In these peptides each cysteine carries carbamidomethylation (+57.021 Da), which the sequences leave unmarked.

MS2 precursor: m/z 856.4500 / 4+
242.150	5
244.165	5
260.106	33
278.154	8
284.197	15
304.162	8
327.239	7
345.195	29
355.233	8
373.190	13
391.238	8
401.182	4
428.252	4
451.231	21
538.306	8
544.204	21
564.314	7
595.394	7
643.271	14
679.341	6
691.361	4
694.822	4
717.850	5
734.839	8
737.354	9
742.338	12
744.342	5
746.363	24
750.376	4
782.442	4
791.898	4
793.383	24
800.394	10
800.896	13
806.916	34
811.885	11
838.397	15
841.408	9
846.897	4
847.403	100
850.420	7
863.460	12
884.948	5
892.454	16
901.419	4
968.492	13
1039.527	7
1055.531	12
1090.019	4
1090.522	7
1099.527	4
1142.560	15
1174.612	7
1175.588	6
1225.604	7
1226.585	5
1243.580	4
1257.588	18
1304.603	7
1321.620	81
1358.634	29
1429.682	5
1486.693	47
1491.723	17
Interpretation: SEKPRGFARGLEPERIIGATDSSGELMFLMK
ID confidence: fairly high
Modifications: none
Molecular formula: C149H244N42O46S2
Calculated monoisotopic mass: 3421.7486 Da
Error: +6.5 ppm
Bonds covered: 11 of 30
Source protein: Chromobox protein homolog 1 (CBX1, P83916)
Location: 107-137
Taxon: Homo sapiens
Precursor neutral mass: 3421.771 Da
Order not shown by the fragments: S1-I16, G24-M27, M30-K31
Matched peaks:
242.150	5 internal IGA
244.165	5 ?
260.106	33 ?
278.154	8 y2
284.197	15 internal IIG
304.162	8 ?
327.239	7 ?
345.195	29 ?
355.233	8 internal IIGA
373.190	13 ?
391.238	8 y3
401.182	4 ?
428.252	4 ?
451.231	21 ?
538.306	8 y4
544.204	21 ?
564.314	7 ?
595.394	7 ?
643.271	14 ?
679.341	6 ?
691.361	4 ?
694.822	4 ?
717.850	5 ?
734.839	8 y14-H2O 2+
737.354	9 ?
742.338	12 ?
744.342	5 ?
746.363	24 ?
750.376	4 ?
782.442	4 ?
791.898	4 ?
793.383	24 ?
800.394	10 y15 2+
800.896	13 y15 2+ 13C
806.916	34 ?
811.885	11 ?
838.397	15 ?
841.408	9 ?
846.897	4 ?
847.403	100 ?
850.420	7 ?
863.460	12 ?
884.948	5 ?
892.454	16 ?
901.419	4 ?
968.492	13 y8
1039.527	7 y19-NH3 2+
1055.531	12 y9
1090.019	4 ?
1090.522	7 ?
1099.527	4 ?
1142.560	15 y10
1174.612	7 ?
1175.588	6 ?
1225.604	7 ?
1226.585	5 ?
1243.580	4 ?
1257.588	18 y11
1304.603	7 ?
1321.620	81 ?
1358.634	29 y12
1429.682	5 y13
1486.693	47 y14
1491.723	17 ?

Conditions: The sample was obtained from Homo sapiens. Fragmentation mode: HCD.